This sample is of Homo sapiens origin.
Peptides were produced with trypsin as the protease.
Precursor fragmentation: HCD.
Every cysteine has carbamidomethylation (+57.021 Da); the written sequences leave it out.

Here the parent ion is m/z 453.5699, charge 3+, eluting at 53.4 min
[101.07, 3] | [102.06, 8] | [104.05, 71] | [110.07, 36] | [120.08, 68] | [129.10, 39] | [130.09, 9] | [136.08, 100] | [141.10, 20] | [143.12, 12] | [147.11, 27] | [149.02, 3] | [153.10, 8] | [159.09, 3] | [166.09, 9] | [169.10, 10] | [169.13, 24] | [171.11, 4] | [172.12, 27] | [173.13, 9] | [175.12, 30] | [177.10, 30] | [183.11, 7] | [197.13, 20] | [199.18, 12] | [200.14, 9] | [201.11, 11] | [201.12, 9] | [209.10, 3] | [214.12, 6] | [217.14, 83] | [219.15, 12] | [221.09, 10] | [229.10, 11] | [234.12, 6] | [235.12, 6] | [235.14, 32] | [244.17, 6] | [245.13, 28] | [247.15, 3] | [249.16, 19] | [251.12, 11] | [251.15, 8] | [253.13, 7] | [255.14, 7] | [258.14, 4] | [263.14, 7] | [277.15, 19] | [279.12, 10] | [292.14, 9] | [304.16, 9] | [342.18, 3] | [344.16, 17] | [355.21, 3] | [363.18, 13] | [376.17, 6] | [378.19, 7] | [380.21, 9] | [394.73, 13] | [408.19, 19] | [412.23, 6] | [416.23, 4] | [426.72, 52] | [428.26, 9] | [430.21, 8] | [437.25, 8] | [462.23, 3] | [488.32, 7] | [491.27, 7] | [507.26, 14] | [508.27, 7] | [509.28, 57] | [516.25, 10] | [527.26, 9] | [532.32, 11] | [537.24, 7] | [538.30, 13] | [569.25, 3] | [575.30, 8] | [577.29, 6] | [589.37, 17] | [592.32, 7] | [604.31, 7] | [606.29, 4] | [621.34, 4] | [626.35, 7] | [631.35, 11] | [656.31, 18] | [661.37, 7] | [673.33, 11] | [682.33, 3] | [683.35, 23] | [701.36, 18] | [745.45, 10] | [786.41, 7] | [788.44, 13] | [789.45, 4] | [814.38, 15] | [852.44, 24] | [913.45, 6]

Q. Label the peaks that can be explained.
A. y(1) (147.11) | y(3) (355.21) | y(4) (412.23) | y(5) (509.28) | y(5)^2 (255.14) | y(6) (656.31) | y(8) (852.44) | y(8)^2 (426.72) | b(2) (245.13) | b(3) (408.19) | b(4) (507.26) | b(5) (604.31) | y(1)-18 (129.10) | y(1)-17 (130.09) | y(2)-18 (200.14) | y(2)-17 (201.12) | y(6)-64 (592.32) | y(8)-64 (788.44) | y(8)-64^2 (394.73) | a(2) (217.14) | internal-PGH (292.14) | internal-PVM[Oxidation] (344.16) | M immonium (104.05) | H immonium (110.07) | Y immonium (136.08)

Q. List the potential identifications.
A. MLYVPVM[Oxidation]PGHAK, confident

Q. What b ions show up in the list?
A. b2, b3, b4 and b5.

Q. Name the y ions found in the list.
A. y1, y3, y4, y5, y6 and y8.